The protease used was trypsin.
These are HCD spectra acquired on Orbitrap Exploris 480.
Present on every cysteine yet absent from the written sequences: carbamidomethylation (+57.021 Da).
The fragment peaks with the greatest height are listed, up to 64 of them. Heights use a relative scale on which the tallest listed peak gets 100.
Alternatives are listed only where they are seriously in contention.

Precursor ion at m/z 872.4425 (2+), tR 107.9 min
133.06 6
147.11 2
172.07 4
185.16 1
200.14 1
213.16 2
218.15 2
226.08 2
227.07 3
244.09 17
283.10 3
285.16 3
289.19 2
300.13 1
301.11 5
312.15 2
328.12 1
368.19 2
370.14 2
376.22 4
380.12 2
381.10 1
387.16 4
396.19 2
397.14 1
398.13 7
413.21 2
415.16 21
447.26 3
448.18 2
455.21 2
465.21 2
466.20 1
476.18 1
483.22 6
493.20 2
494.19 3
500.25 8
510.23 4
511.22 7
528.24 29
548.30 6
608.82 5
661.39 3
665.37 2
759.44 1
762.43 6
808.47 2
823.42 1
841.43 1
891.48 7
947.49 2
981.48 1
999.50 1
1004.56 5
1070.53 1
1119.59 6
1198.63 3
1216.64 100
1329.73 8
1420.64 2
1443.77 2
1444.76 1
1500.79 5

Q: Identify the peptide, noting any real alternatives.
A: DQGNLPDLETLTASAAK
Posterior probability: 0.99
Close rivals: none in contention

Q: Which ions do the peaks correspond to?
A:
147.11: y1
172.07: int. GN
200.14: y2-H2O
218.15: y2
226.08: b2-H2O
227.07: b2-NH3
244.09: b2
283.10: b3-H2O
285.16: int. GNL
289.19: y3
300.13: int. QGN
301.11: b3
376.22: y4
387.16: a4
397.14: b4-H2O
398.13: b4-NH3
413.21: int. QGNL
415.16: b4
447.26: y5
455.21: int. PDLE
500.25: a5
510.23: b5-H2O
511.22: b5-NH3
528.24: b5
548.30: y6
608.82: y12^2
661.39: y7
665.37: y13^2
762.43: y8
891.48: y9
1004.56: y10
1119.59: y11
1198.63: y12-H2O
1216.64: y12
1329.73: y13
1443.77: y14
1500.79: y15

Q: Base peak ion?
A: The identity of the m/z 1216.64 peak is y12: the last 12 residues (PDLETLTASAAK), charge 1+.

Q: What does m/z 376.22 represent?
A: You are looking at y4 at m/z 376.22, which corresponds to the last 4 residues (SAAK), charge 1+.